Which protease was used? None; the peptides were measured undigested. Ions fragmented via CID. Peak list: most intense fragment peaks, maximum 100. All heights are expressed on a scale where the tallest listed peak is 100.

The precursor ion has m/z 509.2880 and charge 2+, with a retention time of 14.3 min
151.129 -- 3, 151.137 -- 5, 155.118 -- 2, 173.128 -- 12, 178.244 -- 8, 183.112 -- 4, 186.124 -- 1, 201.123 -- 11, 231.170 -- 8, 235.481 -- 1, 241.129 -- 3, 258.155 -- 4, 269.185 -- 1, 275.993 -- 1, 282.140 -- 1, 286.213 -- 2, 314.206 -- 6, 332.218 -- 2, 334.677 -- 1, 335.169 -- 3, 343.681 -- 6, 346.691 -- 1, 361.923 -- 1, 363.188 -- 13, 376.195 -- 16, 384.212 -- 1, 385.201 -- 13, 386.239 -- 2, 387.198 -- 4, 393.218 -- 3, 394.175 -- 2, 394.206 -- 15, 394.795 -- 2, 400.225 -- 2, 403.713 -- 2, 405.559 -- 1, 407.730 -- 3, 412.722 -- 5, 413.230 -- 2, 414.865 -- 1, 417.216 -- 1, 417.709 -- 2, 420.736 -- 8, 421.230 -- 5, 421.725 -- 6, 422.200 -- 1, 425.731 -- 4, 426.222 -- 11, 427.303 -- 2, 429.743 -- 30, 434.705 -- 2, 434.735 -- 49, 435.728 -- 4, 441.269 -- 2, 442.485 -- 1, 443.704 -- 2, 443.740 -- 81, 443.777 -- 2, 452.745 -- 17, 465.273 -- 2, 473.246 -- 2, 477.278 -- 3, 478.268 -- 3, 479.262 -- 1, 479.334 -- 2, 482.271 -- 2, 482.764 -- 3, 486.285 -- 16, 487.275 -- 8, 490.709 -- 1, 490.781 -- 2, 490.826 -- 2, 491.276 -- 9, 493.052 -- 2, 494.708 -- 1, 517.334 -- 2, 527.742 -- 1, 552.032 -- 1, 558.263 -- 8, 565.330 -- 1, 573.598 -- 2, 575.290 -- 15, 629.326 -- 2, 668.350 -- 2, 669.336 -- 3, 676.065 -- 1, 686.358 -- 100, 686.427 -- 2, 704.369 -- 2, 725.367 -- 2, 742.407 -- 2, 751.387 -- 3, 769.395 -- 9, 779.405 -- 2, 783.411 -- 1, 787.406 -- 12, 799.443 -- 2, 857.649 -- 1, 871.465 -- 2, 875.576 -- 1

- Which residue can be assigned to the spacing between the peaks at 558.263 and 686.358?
  Taking the difference yields 128.095, in agreement with lysine (K), residue mass 128.095.

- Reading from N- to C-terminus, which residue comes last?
  L/I = leucine or isoleucine.

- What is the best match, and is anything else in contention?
  TRENGKTVI, 99%

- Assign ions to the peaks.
  231.170 = y2 | 332.218 = y3 | 517.334 = y5 | 258.155 = b2 | 387.198 = b3 | 558.263 = b5 | 686.358 = b6 | 343.681 = b6(2+) | 787.406 = b7 | 394.206 = b7(2+) | 443.740 = b8(2+) | 314.206 = y3-H2O | 742.407 = y7-H2O | 241.129 = b2-NH3 | 668.350 = b6-H2O | 669.336 = b6-NH3 | 334.677 = b6-H2O(2+) | 335.169 = b6-NH3(2+) | 769.395 = b7-H2O | 385.201 = b7-H2O(2+) | 434.735 = b8-H2O(2+) | 173.128 = internal TV-CO | 183.112 = internal TV-H2O | 186.124 = internal GK | 201.123 = internal TV | 386.239 = internal GKTV